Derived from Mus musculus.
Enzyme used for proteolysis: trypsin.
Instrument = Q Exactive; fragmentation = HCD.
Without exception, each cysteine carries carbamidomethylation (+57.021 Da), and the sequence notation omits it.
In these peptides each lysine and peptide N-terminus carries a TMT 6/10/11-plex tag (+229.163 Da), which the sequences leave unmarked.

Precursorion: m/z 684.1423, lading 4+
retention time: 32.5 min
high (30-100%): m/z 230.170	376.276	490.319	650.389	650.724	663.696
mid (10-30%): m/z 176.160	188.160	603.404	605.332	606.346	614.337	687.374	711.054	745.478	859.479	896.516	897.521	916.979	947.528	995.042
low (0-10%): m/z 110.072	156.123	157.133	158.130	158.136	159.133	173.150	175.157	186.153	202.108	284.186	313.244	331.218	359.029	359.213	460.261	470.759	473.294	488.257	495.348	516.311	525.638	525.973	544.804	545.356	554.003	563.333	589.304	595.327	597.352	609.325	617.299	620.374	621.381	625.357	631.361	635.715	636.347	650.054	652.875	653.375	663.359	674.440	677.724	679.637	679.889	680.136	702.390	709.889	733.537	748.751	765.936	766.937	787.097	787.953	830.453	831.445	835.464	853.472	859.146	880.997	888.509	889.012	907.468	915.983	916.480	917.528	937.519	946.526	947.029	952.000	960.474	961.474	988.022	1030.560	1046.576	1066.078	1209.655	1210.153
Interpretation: EEEKNEKLEGDAALNK
Estimated confidence: very strong, 99%
PTMs: only the fixed ones
Molecular formula: C107[13C]16H205N25[15N]4O39
Mass error: +1.2 ppm
Intensity explained: 49%
Backbone bonds with an ion: 14 of 15
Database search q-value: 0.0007
Measured neutral mass: 2732.540 Da
Order taken from the database: K4-N5
Fragment ions: y1 376.28, y2 490.32, y3 603.40, y4 674.44, y5 745.48, y7 917.53, y8 1046.58, b1 359.21, b2 488.26, b3 617.30, b5++ 544.80, b6++ 609.33, b7++ 787.95, b7+++ 525.64, b8+++ 563.33, b9+++ 606.35, b10+++ 625.36, b11++ 995.04, b11+++ 663.70, b12++ 1030.56, b12+++ 687.37, b13++ 1066.08, b13+++ 711.05, b14+++ 748.75, y2-NH3 473.29, a1 331.22, a2 460.26, a3 589.30, precursor-H2O++++ 679.64, precursor-NH3++++ 679.89, intact tag 230.17, b7+++ 13C 525.97, precursor-NH3++++ 13C 680.14